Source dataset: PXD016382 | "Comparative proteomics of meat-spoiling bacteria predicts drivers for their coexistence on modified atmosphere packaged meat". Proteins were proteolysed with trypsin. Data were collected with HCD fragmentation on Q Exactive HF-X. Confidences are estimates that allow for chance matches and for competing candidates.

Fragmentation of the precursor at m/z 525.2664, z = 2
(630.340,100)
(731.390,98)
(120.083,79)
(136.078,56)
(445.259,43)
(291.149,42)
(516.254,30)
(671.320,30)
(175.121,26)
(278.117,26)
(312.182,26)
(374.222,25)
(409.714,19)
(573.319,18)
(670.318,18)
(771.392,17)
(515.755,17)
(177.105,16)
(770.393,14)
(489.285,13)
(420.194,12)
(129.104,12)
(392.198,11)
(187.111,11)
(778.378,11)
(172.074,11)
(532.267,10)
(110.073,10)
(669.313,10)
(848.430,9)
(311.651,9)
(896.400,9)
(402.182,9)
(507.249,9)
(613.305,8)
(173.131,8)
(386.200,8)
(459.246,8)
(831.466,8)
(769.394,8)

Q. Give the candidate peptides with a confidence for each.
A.
1. GGGFTGQAGAAR - 99%

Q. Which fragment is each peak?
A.
120.083: Imm-F
172.074: b3+
175.121: y1+
374.222: y4+
392.198: a5+
402.182: b5-H2O+
420.194: b5+
445.259: y5+
573.319: y6+
630.340: y7+
731.390: y8+

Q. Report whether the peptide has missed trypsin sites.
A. No.